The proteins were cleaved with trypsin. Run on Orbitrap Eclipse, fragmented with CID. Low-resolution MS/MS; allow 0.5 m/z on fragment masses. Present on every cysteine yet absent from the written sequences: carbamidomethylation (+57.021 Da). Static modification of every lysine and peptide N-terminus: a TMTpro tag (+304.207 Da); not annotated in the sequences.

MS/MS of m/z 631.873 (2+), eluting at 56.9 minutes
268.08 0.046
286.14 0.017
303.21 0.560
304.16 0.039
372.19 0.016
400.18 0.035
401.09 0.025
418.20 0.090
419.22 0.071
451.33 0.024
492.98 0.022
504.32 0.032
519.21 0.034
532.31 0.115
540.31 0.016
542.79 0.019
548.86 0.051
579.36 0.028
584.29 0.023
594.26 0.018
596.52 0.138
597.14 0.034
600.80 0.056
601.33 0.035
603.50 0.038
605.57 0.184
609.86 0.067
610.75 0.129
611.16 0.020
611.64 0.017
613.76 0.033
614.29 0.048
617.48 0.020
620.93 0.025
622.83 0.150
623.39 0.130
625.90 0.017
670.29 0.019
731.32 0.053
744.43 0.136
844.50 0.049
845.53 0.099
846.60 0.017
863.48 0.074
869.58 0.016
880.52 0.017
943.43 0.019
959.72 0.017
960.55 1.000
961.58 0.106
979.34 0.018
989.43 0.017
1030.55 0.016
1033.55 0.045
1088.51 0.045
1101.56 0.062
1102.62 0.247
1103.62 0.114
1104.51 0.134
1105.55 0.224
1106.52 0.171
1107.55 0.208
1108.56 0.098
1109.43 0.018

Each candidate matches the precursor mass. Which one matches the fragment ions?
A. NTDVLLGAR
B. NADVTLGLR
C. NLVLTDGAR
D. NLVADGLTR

Option C. Counting the matched b and y ions gives 6 for A, 4 for B, 11 for C and 5 for D.

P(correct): 0.99
Assigned peaks:
ion	m/z
y3+ +GAR	303.21
y4+ +D	418.20
y5+ +T	519.21
y7+ +VL	731.32
y8+ +L	844.50
b1+ +N	419.22
b2+ +L	532.31
b4+ +VL	744.43
b5+ +T	845.53
b6+ +D	960.55
b8+ +GA	1088.51
y4-H2O+	400.18
a2+	504.32
a3+	603.50
precursor-H2O++	622.83
b5+ isotope	846.60
b6+ isotope	961.58